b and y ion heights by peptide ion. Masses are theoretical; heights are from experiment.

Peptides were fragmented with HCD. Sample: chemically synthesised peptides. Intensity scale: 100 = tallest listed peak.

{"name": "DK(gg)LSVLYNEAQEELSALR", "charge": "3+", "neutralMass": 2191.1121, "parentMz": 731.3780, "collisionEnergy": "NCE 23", "ms2": [[175.119, 19, "y1"], [288.203, 15, "y2"], [358.172, 14, "b2"], [359.240, 32, "y3"], [409.224, 7, "y7^2"], [446.272, 66, "y4"], [467.256, 3, "b7^2"], [471.256, 23, "b3"], [473.254, 24, "y8^2"], [508.772, 16, "y9^2"], [524.277, 7, "b8^2"], [558.288, 9, "b4"], [559.356, 41, "y5"], [573.293, 4, "y10^2"], [588.798, 52, "b9^2"], [624.317, 28, "b10^2"], [630.315, 27, "y11^2"], [657.357, 46, "b5"], [688.399, 63, "y6"], [711.847, 26, "y12^2"], [752.868, 24, "b12^2"], [768.389, 31, "y13^2"], [770.441, 57, "b6"], [817.441, 100, "y7"], [861.439, 7, "y15^2"], [873.931, 9, "b14^2"], [917.447, 8, "b15^2"], [933.504, 41, "b7"], [945.500, 82, "y8"], [1016.537, 51, "y9"], [1047.547, 15, "b8"], [1145.580, 12, "y10"], [1176.589, 19, "b9"], [1247.627, 18, "b10"], [1259.623, 9, "y11"], [1375.685, 7, "b11"]]}

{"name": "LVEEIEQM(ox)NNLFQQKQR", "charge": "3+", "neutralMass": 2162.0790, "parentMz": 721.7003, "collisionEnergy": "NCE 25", "ms2": [[175.119, 16, "y1"], [213.160, 59, "b2"], [303.178, 13, "y2"], [342.202, 13, "b3"], [471.245, 18, "b4"], [531.296, 3, "y8^2"], [584.329, 9, "b5"], [661.835, 14, "y10^2"], [725.865, 17, "y11^2"], [790.386, 37, "y12^2"], [841.430, 5, "b7"], [846.928, 33, "y13^2"], [911.449, 24, "y14^2"], [975.971, 100, "y15^2"], [988.466, 4, "b8"], [1025.505, 12, "y16^2"], [1061.585, 9, "y8"], [1175.628, 14, "y9"]]}

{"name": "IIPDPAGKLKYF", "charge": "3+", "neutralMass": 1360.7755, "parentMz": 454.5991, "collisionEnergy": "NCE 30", "ms2": [[166.086, 7, "y1"], [227.175, 15, "b2"], [329.150, 11, "y2"], [413.745, 2, "y7^2"], [457.245, 5, "y3"], [462.271, 100, "y8^2"], [519.785, 10, "y9^2"], [568.311, 31, "y10^2"], [570.329, 4, "y4"], [624.853, 2, "y11^2"], [698.424, 1, "y5"], [755.445, 10, "y6"], [826.482, 7, "y7"], [923.535, 28, "y8"], [1038.562, 4, "y9"]]}